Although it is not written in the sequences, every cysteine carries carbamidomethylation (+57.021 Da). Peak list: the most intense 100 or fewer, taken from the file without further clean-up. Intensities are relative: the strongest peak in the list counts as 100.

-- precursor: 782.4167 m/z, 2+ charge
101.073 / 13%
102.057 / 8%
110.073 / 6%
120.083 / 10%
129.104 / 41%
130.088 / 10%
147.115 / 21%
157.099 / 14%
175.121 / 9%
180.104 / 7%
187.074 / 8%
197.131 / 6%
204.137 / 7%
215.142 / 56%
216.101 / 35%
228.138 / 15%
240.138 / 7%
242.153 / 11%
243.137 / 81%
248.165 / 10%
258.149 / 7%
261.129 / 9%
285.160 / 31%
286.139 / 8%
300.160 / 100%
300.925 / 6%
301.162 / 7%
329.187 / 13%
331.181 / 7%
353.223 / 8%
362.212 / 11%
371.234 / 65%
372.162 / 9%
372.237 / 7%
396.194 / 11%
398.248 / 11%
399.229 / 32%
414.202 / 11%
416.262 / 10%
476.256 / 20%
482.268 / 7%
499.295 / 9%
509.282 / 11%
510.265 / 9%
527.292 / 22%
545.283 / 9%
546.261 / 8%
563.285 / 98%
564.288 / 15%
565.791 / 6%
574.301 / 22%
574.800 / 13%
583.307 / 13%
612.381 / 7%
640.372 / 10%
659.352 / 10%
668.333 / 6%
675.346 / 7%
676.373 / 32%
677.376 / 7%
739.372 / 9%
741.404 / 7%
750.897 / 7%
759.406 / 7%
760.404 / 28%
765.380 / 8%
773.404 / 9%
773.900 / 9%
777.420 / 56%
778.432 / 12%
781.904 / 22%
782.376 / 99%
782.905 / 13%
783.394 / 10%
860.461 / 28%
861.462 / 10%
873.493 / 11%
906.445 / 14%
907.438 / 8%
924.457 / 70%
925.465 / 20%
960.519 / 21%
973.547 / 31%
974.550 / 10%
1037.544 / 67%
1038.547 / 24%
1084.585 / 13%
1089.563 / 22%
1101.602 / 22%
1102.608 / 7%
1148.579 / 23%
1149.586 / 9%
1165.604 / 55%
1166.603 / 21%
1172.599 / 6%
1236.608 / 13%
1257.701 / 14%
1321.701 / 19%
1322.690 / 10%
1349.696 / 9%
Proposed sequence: LEGVQLM[+15.9949]TISNNTK
Match probability: 0.99
Mods: oxidation on M7
Mass error: +13.7 ppm
Intensity explained: 72%
Bonds covered: 12 of 13
What each peak is:
mz,ion
300.16,b(3)
563.29,y(5)
243.14,b(2)
924.46,y(8)
1037.54,y(9)
371.23,a(4)
215.14,a(2)
777.42,y(7)
1165.60,y(10)
129.10,y(1)-H2O
399.23,b(4)
676.37,y(6)
973.55,y(9)-CH4SO
285.16,internal GVQ
860.46,y(8)-CH4SO
1038.55,y(9) 13C
1148.58,y(10)-NH3
527.29,b(5)
1101.60,y(10)-CH4SO
574.30,y(10)-H2O^2+
1166.60,y(10) 13C
147.12,y(1)
925.47,y(8) 13C
476.26,y(4)
1321.70,y(12)
564.29,y(5) 13C
228.14,internal VQ
157.10,internal GV
906.45,y(8)-H2O
1257.70,y(12)-CH4SO
101.07,Q immonium
574.80,y(10)-H2O^2+ 13C
583.31,y(10)^2+
398.25,internal GVQL
362.21,y(3)
509.28,b(5)-H2O
414.20,internal EGVQ
242.15,internal QL
248.17,y(2)
640.37,b(6)
130.09,y(1)-NH3
861.46,y(8)-CH4SO 13C
974.55,y(9)-CH4SO 13C
510.27,b(5)-NH3
499.30,a(5)
773.90,p-NH3^2+
261.13,internal LM[+15.9949]
1149.59,y(10)-NH3 13C
773.40,p-H2O^2+
102.06,E immonium
546.26,y(5)-NH3
187.07,internal EG
759.41,y(7)-H2O
612.38,a(6)
301.16,b(3) 13C
1102.61,y(10)-CH4SO 13C
372.24,a(4) 13C
677.38,y(6) 13C
Probable co-eluting peptide: SQLM[+15.9949]ESITNEQLR/2 at m/z 782.90, with y(1) 175.12, b(2) 216.10, b(3) 329.19, y(5) 659.35, y(6) 760.40, y(7) 873.49, y(8) 960.52, y(9) 1089.56, y(10) 1236.61, y(11) 1349.70

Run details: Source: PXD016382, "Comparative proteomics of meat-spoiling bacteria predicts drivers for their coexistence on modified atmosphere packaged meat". Experimental condition: material: bacterial cells; medium: meat simulation medium; time: exponential growth phase. Enzyme used for proteolysis: trypsin. The fragmentation method was HCD, and the measurements were made on Q Exactive HF-X.